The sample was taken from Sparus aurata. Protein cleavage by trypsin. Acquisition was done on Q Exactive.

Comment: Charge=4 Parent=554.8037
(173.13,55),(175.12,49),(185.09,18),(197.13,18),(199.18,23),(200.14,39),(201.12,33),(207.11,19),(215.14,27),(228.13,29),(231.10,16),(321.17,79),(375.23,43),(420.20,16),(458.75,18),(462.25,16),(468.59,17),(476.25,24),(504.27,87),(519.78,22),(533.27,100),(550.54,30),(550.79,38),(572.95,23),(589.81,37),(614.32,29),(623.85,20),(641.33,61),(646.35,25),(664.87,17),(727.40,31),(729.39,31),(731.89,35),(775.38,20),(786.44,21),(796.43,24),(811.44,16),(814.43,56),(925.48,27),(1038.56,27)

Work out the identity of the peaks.
y_1 175.12
y_3 375.23
y_4 504.27
y_5 641.33
y_5 2+ 321.17
y_7 811.44
y_8 925.48
y_9 1038.56
y_9 2+ 519.78
b_5 614.32
b_6 727.40
b_7 814.43
b_8 2+ 476.25
b_9 2+ 533.27
b_10 2+ 589.81
b_11 2+ 646.35
b_13 2+ 731.89
b_7-H2O 796.43
a_7 786.44
p-NH3 4+ 550.54
SL-CO internal 173.13
NI-CO internal 200.14
SL internal 201.12
NI internal 228.13
p-NH3 4+ iso1 550.79

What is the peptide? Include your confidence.
  LREQSLSHNILNGLHEISR, 99%

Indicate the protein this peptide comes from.
Protein transport protein Sec31A (SEC31B, A0A671XY19), residues 1143 to 1161.

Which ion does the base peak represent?
m/z 533.27 corresponds to b_9 2+, i.e. the first 9 residues (LREQSLSHN), charge 2+.

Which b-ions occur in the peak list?
b5, b6, b7, b8, b9, b10, b11 and b13.

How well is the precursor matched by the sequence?
The calculated value is m/z 554.8028, and the resulting error is +1.6 ppm.